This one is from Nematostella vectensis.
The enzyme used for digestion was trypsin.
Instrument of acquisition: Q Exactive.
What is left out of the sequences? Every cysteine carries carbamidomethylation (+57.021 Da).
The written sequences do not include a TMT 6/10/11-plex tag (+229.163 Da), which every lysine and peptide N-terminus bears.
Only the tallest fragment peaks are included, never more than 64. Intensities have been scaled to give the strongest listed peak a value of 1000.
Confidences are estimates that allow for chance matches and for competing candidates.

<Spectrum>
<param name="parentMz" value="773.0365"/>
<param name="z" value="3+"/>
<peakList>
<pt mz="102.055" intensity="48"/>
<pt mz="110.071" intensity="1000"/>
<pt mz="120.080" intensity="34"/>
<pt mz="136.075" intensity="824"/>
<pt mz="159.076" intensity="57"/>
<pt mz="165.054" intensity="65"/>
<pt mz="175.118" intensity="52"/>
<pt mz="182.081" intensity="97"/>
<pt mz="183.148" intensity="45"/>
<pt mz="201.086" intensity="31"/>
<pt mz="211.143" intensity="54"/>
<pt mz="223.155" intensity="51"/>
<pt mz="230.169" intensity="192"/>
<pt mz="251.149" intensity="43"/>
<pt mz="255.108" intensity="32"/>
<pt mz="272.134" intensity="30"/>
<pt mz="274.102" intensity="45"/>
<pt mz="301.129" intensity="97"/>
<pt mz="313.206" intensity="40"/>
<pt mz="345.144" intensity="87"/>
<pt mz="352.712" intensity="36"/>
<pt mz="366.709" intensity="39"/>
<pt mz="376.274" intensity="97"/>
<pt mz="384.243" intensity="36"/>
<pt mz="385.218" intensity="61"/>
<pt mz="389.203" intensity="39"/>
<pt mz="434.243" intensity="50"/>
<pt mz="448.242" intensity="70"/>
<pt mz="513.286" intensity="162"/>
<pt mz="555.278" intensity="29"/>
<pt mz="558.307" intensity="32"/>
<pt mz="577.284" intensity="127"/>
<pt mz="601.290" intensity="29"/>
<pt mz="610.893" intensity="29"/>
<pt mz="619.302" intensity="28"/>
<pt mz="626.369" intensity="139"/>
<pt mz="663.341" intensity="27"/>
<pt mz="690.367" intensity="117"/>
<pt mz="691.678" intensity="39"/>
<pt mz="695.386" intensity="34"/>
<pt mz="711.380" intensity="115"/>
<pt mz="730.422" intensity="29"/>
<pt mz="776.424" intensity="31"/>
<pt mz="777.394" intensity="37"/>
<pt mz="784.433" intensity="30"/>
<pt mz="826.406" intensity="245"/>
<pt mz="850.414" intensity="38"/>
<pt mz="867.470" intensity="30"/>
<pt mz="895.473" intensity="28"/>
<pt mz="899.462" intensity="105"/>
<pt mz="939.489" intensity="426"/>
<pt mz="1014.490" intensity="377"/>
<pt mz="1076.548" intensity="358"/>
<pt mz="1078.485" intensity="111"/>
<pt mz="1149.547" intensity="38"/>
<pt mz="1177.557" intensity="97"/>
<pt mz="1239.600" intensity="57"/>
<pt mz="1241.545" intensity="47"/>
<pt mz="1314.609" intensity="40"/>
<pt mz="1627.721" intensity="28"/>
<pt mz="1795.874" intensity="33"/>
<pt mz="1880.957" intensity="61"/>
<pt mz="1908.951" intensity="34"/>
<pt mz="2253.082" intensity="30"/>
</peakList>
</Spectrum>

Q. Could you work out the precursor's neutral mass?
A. Subtract 1.00728 from the m/z and multiply the result by 3: 2316.088 Da.

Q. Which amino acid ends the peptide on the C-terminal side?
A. Y, that is, tyrosine.

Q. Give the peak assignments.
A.
182.08 → y1 +Y
345.14 → y2 +Y
555.28 → y4 +PL
711.38 → y5 +R
826.41 → y6 +D
939.49 → y7 +L
1076.55 → y8 +H
1239.60 → y9 +Y
1627.72 → y13
448.24 → b2 +M(ox)A
577.28 → b3 +E
690.37 → b4 +L
777.39 → b5 +S
1078.49 → b8 +ADD
1241.55 → b9 +Y
384.24 → b2-CH4SO
513.29 → b3-CH4SO
626.37 → b4-CH4SO
784.43 → b6-CH4SO
899.46 → b7-CH4SO
1014.49 → b8-CH4SO
1177.56 → b9-CH4SO
1314.61 → b10-CH4SO
1795.87 → b14-CH4SO
1908.95 → b15-CH4SO
159.08 → internal SA
183.15 → internal PL-CO
201.09 → internal AE
211.14 → internal PL
223.16 → internal HL-CO
251.15 → internal HL
272.13 → internal DR
274.10 → internal SAD
301.13 → internal YH
385.22 → internal LDR
102.06 → Imm-E
110.07 → Imm-H
136.08 → Imm-Y
230.17 → intact tag

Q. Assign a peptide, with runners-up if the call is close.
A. M(ox)AELSADDYHLDRPLYY
ID confidence: 0.99
Other possibilities: none

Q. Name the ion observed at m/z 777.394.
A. That's b5 at m/z 777.394, in other words the first 5 residues (MAELS), charge 1+.

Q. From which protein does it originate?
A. Golgi apparatus protein 1 (NEMVEDRAFT_v1g81294, A7RHA9), residues 186 to 202.

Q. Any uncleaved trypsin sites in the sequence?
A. Missed cleavages: none.

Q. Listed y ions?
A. y1, y2, y4, y5, y6, y7, y8, y9 and y13.